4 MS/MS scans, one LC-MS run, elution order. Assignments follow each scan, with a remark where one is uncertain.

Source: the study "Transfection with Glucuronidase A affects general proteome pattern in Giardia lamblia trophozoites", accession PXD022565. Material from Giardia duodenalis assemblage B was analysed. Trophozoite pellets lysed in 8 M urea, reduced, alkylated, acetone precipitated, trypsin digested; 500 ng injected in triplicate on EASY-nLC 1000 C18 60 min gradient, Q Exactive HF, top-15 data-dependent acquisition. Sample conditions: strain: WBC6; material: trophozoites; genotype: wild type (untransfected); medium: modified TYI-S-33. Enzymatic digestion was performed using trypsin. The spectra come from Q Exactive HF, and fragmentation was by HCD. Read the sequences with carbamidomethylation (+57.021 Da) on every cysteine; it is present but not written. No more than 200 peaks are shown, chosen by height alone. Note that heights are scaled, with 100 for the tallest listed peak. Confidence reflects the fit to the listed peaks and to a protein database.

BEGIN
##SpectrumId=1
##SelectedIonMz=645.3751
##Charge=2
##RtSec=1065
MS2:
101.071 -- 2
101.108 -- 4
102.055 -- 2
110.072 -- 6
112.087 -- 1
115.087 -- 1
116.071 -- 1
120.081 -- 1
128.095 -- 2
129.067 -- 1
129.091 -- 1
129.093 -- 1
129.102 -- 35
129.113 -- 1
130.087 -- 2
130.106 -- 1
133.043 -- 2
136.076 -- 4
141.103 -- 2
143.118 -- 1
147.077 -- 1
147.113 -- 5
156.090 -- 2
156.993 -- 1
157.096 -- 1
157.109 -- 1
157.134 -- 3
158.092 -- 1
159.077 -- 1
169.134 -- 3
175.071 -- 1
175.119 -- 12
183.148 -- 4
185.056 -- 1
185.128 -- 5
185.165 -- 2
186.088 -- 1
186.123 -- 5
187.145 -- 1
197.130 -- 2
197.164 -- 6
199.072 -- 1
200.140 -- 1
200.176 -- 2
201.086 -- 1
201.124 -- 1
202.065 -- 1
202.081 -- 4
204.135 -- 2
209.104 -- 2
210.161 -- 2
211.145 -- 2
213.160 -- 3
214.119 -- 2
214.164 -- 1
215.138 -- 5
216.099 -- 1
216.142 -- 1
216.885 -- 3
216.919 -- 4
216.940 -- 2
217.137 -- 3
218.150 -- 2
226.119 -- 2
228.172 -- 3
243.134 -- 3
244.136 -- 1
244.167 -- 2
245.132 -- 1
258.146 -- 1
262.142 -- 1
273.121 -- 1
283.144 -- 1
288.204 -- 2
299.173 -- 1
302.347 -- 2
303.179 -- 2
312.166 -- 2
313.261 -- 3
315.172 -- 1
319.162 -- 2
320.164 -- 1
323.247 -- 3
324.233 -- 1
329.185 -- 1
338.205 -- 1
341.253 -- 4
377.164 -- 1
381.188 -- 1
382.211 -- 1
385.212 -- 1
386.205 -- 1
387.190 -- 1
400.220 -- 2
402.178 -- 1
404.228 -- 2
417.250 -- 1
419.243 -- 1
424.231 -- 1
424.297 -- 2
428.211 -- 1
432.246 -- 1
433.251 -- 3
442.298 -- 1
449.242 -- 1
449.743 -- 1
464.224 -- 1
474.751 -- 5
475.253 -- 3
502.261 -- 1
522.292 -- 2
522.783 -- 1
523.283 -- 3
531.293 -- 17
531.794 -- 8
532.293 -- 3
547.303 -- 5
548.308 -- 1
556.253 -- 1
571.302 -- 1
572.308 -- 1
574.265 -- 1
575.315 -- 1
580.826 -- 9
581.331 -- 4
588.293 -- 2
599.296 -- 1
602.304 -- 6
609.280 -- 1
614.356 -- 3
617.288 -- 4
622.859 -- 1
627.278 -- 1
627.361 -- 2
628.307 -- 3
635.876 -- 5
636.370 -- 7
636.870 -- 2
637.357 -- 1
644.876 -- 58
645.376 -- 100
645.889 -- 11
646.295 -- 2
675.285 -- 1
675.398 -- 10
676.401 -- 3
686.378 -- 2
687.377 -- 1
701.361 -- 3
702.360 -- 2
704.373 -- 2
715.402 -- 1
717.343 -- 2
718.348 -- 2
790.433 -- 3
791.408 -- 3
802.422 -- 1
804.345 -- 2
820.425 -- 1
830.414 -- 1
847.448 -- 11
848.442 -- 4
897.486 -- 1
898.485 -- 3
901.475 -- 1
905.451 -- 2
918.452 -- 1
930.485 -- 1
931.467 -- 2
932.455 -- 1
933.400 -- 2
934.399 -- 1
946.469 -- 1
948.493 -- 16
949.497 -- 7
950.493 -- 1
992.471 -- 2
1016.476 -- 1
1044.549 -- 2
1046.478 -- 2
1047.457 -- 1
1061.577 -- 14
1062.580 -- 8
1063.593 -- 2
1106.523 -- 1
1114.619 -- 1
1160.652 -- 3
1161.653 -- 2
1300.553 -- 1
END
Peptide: KVLTGDKGAMLR at M+1
Match confidence: 0.99
Runners-up: none found
Monoisotopic mass: 1287.7333 Da
Residues whose order the peaks leave open: G8-A9
Assignments: internal-GA-CO 101.071 | a1 101.108 | R-NH3 immonium 112.087 | internal-GA 129.067 | R immonium 129.113 | y1-H2O 157.109 | y1-NH3 158.092 | internal-TG 159.077 | y1 175.119 | internal-VL-CO 185.165 | internal-KG 186.123 | internal-LT-CO 187.145 | internal-LT-H2O 197.130 | a2 200.176 | b2-H2O 210.161 | b2-NH3 211.145 | internal-VL 213.160 | internal-VL isotope 214.164 | internal-LT 215.138 | internal-LT isotope 216.142 | internal-ML-CO 217.137 | b2 228.172 | internal-ML 245.132 | y2 288.204 | a3 313.261 | b3-H2O 323.247 | b3-NH3 324.233 | y6²⁺ 338.205 | b3 341.253 | internal-LTGD 387.190 | y3 419.243 | y8²⁺ 424.231 | b4-H2O 424.297 | b4 442.298 | y9²⁺ 474.751 | y9²⁺ isotope 475.253 | y10-H2O²⁺ 522.292 | y10-NH3²⁺ 522.783 | y10-NH3²⁺ isotope 523.283 | y10²⁺ 531.293 | y10²⁺ isotope 531.794 | y10²⁺ 2nd isotope 532.293 | y5 547.303 | y5 isotope 548.308 | y11-NH3²⁺ 572.308 | y11²⁺ 580.826 | y11²⁺ isotope 581.331 | b6 614.356 | precursor-H2O²⁺ 635.876 | precursor²⁺ 644.876 | precursor²⁺ isotope 645.376 | y6 675.398 | y6 isotope 676.401 | y7 790.433 | y8-NH3 830.414 | y8 847.448 | y9-H2O 930.485 | y9-NH3 931.467 | y9 948.493 | y9 isotope 949.497 | y9 2nd isotope 950.493 | y10-NH3 1044.549 | y10 1061.577 | y10 isotope 1062.580 | b11 1114.619 | y11 1160.652 | y11 isotope 1161.653

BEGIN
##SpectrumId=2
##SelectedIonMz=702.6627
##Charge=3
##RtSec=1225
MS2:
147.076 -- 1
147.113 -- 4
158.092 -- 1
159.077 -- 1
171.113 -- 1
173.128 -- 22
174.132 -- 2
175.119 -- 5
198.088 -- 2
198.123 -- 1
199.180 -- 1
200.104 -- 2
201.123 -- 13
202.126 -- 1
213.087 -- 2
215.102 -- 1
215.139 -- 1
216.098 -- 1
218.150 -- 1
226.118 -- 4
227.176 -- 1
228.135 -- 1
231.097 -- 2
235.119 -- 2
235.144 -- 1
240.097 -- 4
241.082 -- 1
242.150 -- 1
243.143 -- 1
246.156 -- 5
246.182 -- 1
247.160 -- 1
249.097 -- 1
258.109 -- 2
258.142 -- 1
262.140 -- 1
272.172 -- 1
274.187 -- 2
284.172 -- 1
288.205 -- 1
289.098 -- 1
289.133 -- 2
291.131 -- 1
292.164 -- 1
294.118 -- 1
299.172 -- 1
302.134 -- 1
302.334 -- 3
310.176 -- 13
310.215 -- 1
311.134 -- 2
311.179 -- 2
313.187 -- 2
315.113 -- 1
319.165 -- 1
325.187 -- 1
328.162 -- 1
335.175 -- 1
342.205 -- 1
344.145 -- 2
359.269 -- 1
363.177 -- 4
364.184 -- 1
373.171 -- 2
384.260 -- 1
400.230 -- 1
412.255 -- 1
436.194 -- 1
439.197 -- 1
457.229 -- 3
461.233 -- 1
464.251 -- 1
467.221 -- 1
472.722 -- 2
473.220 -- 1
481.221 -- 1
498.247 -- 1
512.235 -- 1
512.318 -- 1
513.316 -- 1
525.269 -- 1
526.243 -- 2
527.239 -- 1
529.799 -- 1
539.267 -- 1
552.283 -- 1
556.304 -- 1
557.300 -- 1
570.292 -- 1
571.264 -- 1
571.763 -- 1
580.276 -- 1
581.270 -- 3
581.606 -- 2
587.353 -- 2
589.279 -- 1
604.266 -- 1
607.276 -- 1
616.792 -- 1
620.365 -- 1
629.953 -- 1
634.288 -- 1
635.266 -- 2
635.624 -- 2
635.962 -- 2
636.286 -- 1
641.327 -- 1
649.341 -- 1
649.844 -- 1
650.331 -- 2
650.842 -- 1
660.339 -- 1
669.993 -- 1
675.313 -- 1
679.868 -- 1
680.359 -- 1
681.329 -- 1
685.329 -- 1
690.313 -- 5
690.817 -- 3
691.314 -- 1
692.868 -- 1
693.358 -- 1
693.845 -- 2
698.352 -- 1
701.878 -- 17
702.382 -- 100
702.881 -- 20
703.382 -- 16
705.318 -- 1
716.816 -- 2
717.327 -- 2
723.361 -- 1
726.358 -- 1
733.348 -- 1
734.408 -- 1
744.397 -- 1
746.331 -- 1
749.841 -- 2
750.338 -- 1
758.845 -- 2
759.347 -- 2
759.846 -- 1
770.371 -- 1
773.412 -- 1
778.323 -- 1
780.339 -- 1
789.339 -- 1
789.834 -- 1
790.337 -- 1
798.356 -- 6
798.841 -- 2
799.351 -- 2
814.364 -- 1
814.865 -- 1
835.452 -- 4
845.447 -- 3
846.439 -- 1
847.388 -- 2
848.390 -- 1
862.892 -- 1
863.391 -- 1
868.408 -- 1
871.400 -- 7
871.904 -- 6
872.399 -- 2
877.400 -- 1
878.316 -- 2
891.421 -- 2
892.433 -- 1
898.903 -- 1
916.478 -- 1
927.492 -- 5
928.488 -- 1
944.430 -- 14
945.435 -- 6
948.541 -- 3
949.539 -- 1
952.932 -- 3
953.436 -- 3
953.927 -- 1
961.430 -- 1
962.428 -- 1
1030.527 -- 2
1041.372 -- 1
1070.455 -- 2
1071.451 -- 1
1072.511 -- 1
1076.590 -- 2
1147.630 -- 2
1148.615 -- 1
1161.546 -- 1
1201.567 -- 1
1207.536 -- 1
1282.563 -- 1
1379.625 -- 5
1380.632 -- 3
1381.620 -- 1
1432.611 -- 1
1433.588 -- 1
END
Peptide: TVYPQHPSNHPTAYSDYK at M+1
Match confidence: 0.99
Runners-up: none found
Monoisotopic mass: 2103.9650 Da
Residues whose order the peaks leave open: T1-V2, P4-Q5, S8-H10, A13-Y14, S15-D16
Assignments: y2-NH3²⁺ 147.076 | y1 147.113 | a2 173.128 | a2 isotope 174.132 | internal-PQ-CO 198.123 | b2 201.123 | b2 isotope 202.126 | internal-PQ 226.118 | internal-HP 235.119 | y2-H2O 292.164 | y2 310.176 | y2 isotope 311.179 | internal-PQH 363.177 | internal-HPSN 436.194 | y8²⁺ 472.722 | y8²⁺ isotope 473.220 | y4 512.235 | internal-YPQH 526.243 | b10²⁺ 581.270 | internal-PTAYSD 635.266 | y16³⁺ 635.624 | y16³⁺ isotope 635.962 | y12²⁺ 690.313 | y12²⁺ isotope 690.817 | y12²⁺ 2nd isotope 691.314 | b6 726.358 | y6 746.331 | y13-H2O²⁺ 749.841 | y13-H2O²⁺ isotope 750.338 | y13²⁺ 758.845 | y13²⁺ isotope 759.347 | y13²⁺ 2nd isotope 759.846 | y14-NH3²⁺ 814.364 | y14-NH3²⁺ isotope 814.865 | y7 847.388 | y7 isotope 848.390 | y15-NH3²⁺ 862.892 | y15-NH3²⁺ isotope 863.391 | y15²⁺ 871.400 | y15²⁺ isotope 871.904 | y15²⁺ 2nd isotope 872.399 | y8 944.430 | y8 isotope 945.435 | y16²⁺ 952.932 | y16²⁺ isotope 953.436 | b10 1161.546 | y11 1282.563 | y12 1379.625 | y12 isotope 1380.632

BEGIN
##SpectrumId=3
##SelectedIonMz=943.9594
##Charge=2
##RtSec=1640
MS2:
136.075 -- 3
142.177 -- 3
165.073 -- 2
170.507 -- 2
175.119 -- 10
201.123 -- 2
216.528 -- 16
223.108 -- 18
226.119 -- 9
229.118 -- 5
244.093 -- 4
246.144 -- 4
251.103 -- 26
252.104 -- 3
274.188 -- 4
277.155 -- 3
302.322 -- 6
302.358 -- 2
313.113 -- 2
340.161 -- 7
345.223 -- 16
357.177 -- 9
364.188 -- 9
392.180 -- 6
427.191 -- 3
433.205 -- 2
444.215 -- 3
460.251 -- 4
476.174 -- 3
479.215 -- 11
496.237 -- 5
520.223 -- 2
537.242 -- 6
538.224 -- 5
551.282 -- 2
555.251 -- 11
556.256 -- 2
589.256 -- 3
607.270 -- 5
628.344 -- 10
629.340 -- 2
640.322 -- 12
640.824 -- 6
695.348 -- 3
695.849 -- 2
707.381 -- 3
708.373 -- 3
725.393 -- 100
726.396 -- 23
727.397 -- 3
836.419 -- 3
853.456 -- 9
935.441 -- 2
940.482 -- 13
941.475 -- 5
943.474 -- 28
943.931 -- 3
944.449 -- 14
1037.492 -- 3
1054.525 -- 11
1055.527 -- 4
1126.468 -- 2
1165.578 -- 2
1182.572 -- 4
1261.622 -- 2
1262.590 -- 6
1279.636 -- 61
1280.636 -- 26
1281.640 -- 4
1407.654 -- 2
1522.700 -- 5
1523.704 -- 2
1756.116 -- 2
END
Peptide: SYLDQPQNSQPPADAVR at M+1
Match confidence: 0.99
Runners-up: none found
Monoisotopic mass: 1884.8966 Da
Residues whose order the peaks leave open: S1-Y2, P12-A13
Assignments: Y immonium 136.075 | y1 175.119 | internal-LD-CO 201.123 | a2 223.108 | internal-QP 226.119 | internal-LD 229.118 | internal-DQ 244.093 | b2 251.103 | b2 isotope 252.104 | y2 274.188 | internal-YL 277.155 | internal-PQN 340.161 | y3 345.223 | internal-LDQ 357.177 | b3 364.188 | internal-YLD 392.180 | internal-PQNS 427.191 | y4 460.251 | b4 479.215 | internal-PPADAV 551.282 | internal-PQNSQ 555.251 | internal-PQNSQ isotope 556.256 | b5-H2O 589.256 | b5 607.270 | y6 628.344 | y12²⁺ 640.322 | y12²⁺ isotope 640.824 | y13-H2O²⁺ 695.348 | y13-H2O²⁺ isotope 695.849 | y7-H2O 707.381 | y7-NH3 708.373 | y7 725.393 | y7 isotope 726.396 | y7 2nd isotope 727.397 | y8-NH3 836.419 | y8 853.456 | y9 940.482 | y10-NH3 1037.492 | y10 1054.525 | y10 isotope 1055.527 | y11 1182.572 | y12-H2O 1261.622 | y12 1279.636 | y12 isotope 1280.636 | y12 2nd isotope 1281.640

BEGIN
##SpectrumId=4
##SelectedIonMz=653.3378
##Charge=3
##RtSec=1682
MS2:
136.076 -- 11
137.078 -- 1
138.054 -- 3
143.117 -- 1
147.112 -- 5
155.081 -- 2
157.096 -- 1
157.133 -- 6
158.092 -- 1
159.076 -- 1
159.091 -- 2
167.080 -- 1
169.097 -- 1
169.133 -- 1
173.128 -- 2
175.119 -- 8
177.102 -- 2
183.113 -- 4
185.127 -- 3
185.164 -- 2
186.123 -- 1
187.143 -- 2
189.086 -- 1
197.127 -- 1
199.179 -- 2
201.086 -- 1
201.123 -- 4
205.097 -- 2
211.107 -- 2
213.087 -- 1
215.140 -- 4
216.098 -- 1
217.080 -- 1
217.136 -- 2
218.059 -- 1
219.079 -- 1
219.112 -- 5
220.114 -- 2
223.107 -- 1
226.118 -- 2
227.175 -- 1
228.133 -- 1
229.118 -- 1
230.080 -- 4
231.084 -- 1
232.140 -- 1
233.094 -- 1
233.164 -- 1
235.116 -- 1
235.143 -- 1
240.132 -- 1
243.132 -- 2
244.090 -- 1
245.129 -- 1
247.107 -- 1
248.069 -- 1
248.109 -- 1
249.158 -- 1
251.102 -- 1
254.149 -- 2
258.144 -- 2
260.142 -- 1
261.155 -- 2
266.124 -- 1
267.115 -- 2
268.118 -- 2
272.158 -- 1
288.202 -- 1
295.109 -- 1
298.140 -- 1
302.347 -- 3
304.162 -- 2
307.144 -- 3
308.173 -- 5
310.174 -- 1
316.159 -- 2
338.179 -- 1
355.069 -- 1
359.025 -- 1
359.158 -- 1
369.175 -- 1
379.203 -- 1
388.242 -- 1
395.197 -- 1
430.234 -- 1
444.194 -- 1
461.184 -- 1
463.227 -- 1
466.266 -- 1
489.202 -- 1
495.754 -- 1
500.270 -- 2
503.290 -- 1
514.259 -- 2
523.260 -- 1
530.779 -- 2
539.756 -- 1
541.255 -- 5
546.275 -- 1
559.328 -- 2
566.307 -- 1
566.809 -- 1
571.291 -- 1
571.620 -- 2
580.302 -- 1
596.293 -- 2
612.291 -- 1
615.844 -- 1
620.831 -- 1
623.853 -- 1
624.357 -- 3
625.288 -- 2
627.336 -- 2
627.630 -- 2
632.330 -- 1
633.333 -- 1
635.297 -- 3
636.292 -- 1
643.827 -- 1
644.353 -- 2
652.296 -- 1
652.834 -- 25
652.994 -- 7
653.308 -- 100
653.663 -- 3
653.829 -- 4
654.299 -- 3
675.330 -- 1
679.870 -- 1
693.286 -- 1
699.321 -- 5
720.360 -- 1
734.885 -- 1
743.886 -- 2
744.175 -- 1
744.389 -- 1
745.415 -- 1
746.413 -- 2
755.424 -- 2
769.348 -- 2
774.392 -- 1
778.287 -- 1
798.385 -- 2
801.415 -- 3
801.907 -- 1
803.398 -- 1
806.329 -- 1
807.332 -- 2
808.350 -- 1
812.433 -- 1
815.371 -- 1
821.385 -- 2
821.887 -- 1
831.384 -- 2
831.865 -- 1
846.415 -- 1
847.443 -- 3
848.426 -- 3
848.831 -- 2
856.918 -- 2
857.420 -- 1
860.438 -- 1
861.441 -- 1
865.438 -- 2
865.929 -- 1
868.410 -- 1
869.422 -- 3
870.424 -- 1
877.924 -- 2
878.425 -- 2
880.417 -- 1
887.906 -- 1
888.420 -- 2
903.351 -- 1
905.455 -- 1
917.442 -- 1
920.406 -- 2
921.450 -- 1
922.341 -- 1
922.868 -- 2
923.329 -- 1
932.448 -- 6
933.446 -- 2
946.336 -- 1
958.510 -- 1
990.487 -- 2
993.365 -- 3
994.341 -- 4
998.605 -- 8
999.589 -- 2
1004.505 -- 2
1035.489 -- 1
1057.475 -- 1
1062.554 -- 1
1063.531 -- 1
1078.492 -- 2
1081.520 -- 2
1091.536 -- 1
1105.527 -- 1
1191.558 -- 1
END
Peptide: IRDELKGFEAVSAPHCK at M+1
Match confidence: 0.80
Runners-up: none found
Assignments: y1 147.112 | y5-NH3²⁺ 298.140 | y2 307.144 | y3 444.194 | b4 514.259 | y4 541.255 | b10-H2O²⁺ 571.291 | b10²⁺ 580.302 | y5 612.291 | b11-H2O²⁺ 620.831 | b5 627.336 | y6 699.321 | b6 755.424 | y7 798.385 | y8 869.422 | y8 isotope 870.424